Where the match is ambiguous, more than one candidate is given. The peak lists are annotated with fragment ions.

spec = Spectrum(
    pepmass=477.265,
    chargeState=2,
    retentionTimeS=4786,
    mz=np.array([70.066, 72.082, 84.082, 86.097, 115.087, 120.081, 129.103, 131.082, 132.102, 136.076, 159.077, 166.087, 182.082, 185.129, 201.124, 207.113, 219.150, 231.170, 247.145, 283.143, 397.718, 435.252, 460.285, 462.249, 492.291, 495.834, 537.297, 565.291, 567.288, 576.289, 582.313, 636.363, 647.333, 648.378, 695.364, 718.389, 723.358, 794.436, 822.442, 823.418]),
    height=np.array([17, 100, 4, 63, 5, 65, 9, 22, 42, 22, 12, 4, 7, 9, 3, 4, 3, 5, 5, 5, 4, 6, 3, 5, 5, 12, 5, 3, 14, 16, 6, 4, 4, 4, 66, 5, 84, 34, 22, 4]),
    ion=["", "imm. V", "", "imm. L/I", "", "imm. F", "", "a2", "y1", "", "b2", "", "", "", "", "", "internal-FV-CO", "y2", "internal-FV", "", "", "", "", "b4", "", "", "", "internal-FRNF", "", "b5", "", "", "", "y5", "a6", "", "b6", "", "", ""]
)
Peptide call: SAFRNFVL
Match probability: 99%
Modified residues: none | Theoretical neutral mass: 952.5131 Da | Protein match: Cap-specific mRNA (nucleoside-2'-O-)-methyltransferase 1 (CMTR1, Q8N1G2) | Position in protein: 343-350 | Order not fixed by the main ion series: S1-A2

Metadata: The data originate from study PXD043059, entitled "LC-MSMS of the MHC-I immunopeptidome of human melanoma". The sample was obtained from Homo sapiens. Recorded for this sample: extract: MHC class I immunoprecipitated peptides. The peptides under study were measured in the absence of a protease digestion step. Instrument = orbitrap.